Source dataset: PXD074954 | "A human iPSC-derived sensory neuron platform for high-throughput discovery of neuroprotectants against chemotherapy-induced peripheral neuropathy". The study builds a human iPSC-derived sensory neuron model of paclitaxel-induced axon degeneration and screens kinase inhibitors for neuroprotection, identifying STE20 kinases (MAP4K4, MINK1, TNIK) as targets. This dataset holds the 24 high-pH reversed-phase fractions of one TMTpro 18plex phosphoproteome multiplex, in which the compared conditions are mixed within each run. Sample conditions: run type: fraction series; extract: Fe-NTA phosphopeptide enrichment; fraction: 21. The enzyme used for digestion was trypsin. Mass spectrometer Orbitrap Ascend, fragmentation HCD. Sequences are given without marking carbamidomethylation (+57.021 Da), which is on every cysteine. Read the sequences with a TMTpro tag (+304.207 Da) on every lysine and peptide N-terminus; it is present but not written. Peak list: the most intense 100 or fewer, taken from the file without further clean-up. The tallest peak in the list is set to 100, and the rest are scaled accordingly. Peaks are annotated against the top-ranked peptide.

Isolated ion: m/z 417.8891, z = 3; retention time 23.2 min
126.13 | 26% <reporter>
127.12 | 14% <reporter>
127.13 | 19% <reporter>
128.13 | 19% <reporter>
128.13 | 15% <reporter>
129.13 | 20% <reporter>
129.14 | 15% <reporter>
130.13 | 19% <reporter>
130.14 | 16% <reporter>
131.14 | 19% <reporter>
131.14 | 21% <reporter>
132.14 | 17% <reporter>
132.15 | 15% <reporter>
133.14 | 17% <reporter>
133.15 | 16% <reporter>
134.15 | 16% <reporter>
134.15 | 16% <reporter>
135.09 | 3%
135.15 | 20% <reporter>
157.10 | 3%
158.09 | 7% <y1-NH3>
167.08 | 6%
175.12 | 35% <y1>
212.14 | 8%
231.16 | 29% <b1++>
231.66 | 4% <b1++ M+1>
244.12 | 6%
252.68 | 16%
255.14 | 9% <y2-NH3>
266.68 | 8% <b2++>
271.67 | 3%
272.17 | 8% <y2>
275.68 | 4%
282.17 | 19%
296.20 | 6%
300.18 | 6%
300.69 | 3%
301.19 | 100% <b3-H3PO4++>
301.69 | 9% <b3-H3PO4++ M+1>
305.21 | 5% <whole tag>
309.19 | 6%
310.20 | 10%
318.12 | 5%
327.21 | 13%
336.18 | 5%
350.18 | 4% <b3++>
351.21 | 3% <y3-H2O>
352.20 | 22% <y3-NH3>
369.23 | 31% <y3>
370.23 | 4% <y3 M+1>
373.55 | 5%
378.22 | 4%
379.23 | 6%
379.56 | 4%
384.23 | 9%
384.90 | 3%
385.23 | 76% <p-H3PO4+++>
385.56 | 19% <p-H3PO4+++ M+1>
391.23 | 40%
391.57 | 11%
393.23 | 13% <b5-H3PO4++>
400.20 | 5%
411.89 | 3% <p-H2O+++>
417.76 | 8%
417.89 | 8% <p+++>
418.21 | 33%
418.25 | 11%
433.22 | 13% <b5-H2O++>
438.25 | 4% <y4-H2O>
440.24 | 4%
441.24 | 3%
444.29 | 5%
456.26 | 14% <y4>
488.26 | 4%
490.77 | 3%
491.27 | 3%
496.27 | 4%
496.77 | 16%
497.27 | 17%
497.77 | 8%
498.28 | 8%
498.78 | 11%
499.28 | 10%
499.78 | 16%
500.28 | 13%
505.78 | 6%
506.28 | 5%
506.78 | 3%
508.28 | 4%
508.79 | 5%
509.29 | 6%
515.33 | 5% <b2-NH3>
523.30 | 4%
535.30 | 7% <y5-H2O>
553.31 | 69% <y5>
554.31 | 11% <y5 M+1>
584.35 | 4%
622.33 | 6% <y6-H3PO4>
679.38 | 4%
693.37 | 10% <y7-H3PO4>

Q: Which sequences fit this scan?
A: RAS[Phospho]PSPPR, 99%